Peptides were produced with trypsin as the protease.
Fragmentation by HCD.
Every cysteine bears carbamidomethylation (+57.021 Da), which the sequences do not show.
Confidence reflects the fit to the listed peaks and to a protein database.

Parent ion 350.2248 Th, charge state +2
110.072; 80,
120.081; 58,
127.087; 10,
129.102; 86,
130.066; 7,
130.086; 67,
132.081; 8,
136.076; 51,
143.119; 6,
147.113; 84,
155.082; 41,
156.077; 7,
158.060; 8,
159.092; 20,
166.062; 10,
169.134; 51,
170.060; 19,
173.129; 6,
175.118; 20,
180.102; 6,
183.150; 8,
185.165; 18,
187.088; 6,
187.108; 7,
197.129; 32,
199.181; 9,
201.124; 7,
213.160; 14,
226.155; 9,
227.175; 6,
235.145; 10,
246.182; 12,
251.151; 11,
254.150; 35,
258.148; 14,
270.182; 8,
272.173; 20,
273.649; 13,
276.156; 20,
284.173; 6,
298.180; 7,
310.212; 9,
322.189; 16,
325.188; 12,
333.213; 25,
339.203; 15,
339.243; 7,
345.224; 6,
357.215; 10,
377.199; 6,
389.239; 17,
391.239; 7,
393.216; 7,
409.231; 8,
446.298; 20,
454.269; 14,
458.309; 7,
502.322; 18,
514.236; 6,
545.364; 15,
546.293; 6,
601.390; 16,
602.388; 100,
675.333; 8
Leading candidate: PGVISVK 0.99
Calculated monoisotopic mass: 698.4327 Da
Mass error: +3.4 ppm
Share of listed intensity explained: 42%
Backbone bonds with an ion: 6 of 6
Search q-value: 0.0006
Neutral mass: 698.435 Da
Order not fixed by the main ion series: none
What each peak is: 602.388 -> y6 | 129.102 -> y1-18 | 147.113 -> y1 | 130.086 -> y1-17 | 155.082 -> b2 | 254.150 -> b3 | 333.213 -> y3 | 446.298 -> y4 | 545.364 -> y5 | 454.269 -> b5 | 246.182 -> y2 | 127.087 -> a2 | 357.215 -> internal-GVIS | 226.155 -> a3 | 270.182 -> internal-GVI